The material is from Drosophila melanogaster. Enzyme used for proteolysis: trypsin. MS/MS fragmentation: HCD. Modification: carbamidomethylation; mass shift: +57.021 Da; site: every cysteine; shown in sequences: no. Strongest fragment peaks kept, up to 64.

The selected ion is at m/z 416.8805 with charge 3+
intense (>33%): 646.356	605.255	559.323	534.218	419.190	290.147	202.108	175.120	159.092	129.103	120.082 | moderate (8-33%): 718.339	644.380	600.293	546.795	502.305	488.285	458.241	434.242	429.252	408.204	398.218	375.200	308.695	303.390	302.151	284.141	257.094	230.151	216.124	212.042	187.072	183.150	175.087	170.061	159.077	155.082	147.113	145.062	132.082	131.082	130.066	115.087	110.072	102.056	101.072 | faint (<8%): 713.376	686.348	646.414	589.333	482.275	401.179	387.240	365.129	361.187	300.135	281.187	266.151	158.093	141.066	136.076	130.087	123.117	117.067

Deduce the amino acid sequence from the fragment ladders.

Neutral mass 1247.620 Da (precursor m/z 416.8805, 3+).

Reading the y ions from the C-terminus, with water plus a proton (19.018) as the start:
y1 175.120: +156.102 = R
y2 290.147: +115.027 = D
y3 419.190: +129.043 = E
y4 534.218: +115.028 = D
y5 605.255: +71.037 = A
y6 718.339: +113.084 = L/I
Whole peptide (MH+) minus the last y ion: 530.29 = an unread stretch

b fragments, read from the N-terminus, starting with one proton (1.007):
b2 230.151: +229.144 = a gap that could be K + T
b4 434.242: +204.091 = a gap that could be F + G
b6 644.380: +210.138 = a gap that could be L/I + P

The complement of y 718.339 lies 97.05 from b 434.242: P

What the steps support is [229.144][204.091]PLADEDR; they leave the rest open. Read L as L or I.

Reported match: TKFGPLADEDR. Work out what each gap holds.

Gap 229.144 -> TK (229.143)
Gap 204.091 -> FG (204.090)
Peptide mass: 1247.615 Da (calculated).

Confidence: confident, 99%
Peak assignments: [(102.056, "immonium E"), (120.082, "immonium F"), (158.093, "y1-NH3"), (175.120, "y1"), (230.151, "b2"), (266.151, "b5^2"), (290.147, "y2"), (302.151, "internal-FGP"), (401.179, "y3-H2O"), (408.204, "y7^2"), (419.190, "y3"), (434.242, "b4"), (534.218, "y4"), (605.255, "y5"), (644.380, "b6"), (718.339, "y6")]